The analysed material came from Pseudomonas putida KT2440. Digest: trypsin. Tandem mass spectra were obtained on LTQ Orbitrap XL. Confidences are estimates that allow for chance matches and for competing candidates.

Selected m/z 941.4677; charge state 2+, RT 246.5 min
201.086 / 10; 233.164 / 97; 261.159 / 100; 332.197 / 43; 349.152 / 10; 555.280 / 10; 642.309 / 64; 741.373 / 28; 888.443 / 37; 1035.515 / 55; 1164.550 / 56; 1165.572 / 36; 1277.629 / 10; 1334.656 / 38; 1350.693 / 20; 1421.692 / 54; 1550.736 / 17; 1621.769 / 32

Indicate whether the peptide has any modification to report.
No, there is none to report.

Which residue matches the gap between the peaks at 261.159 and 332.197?
Difference 71.038, in line with alanine (A) (residue mass 71.037).

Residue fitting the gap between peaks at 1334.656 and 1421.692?
Here the gap is 87.036, a match for serine (S) with its residue mass of 87.032.

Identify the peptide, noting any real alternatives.
LFAESGLEFFVSSSFSK
Confidence in the match: secure, 99%

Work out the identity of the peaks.
555.280 (y5); 642.309 (y6); 741.373 (y7); 888.443 (y8); 1035.515 (y9); 1164.550 (y10); 1277.629 (y11); 1334.656 (y12); 1421.692 (y13); 1550.736 (y14); 1621.769 (y15); 261.159 (b2); 332.197 (b3); 233.164 (a2); 201.086 (internal AE)